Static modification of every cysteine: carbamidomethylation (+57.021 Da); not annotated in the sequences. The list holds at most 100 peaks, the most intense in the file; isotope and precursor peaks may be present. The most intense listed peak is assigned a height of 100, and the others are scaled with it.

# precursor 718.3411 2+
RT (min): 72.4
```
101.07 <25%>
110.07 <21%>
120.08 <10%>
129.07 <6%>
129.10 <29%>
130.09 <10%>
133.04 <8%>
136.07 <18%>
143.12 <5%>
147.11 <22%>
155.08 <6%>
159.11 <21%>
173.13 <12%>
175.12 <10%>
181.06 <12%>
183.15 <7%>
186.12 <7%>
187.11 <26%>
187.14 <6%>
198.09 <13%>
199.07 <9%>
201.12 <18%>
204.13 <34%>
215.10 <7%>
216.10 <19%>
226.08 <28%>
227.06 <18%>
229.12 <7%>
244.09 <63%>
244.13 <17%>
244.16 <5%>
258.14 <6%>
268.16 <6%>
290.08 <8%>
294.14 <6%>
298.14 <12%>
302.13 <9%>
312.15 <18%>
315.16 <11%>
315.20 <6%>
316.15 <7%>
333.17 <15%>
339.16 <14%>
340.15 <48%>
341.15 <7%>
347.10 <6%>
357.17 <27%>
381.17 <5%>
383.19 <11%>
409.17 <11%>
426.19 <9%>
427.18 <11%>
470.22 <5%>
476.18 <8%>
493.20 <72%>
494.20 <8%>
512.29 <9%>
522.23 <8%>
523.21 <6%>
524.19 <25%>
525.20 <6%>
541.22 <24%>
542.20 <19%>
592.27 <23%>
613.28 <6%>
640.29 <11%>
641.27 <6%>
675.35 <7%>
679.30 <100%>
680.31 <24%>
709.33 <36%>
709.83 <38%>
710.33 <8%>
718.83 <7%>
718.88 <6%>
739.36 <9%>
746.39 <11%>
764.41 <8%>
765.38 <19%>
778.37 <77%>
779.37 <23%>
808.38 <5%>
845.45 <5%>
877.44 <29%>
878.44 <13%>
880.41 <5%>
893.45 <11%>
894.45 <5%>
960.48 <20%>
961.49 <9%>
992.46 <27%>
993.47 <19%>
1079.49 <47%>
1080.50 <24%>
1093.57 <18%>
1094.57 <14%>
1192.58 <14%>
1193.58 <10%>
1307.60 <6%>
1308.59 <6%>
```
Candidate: QDLSDVVSVCEGK
Conf.: very strong
PTMs: only the fixed ones; Theoretical neutral mass: 1434.6661 Da; Precursor mass error: +1.1 ppm; Matched intensity: 72%; Backbone bonds with an ion: 12 of 12; From protein: Cytoplasmic dynein 1 heavy chain 1 (DYNC1H1, A0A671V6I0); Location: 4424-4436; Taxon: Sparus aurata; Neutral mass: 1434.668 Da
Interpreted peaks: 679.30 y6, 778.37 y7, 493.20 y4, 244.09 b2, 340.15 b3-NH3, 1079.49 y10, 709.83 precursor-H2O^2 isotope, 709.33 precursor-H2O^2, 204.13 y2, 129.10 y1-H2O, 877.44 y8, 226.08 b2-H2O, 992.46 y9, 357.17 b3, 187.11 y2-NH3, 101.07 a1, 1080.50 y10 isotope, 680.31 y6 isotope, 541.22 b5-H2O, 592.27 y5, 779.37 y7 isotope, 147.11 y1, 216.10 a2, 993.47 y9 isotope, 542.20 b5-NH3, 201.12 int(LS), 227.06 b2-NH3, 333.17 y3, 1192.58 y11, 339.16 b3-H2O, 878.44 y8 isotope, 173.13 int(LS-CO), 640.29 b6-H2O, 315.16 y3-H2O, 427.18 b4-NH3, 130.09 y1-NH3, 1193.58 y11 isotope, 302.13 int(SDV), 739.36 b7-H2O, 426.19 b4-H2O, 133.04 C(cam) immonium, 290.08 int(CE), 494.20 y4 isotope, 710.33 precursor-H2O^2 2nd isotope, 476.18 y4-NH3, 215.10 int(DV), 316.15 y3-NH3, 229.12 int(DL), 341.15 b3-NH3 isotope, 186.12 y2-H2O, 1308.59 y12 isotope, 1307.60 y12, 641.27 b6-NH3, 347.10 int(CEG), 381.17 y7-NH3^2

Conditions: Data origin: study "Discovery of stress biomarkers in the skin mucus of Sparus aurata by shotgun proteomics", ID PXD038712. organism=Sparus aurata. Conditions of this sample: material: skin mucus; treatment: hypoxia. The proteins were cleaved with trypsin. Acquisition instrument: Q Exactive.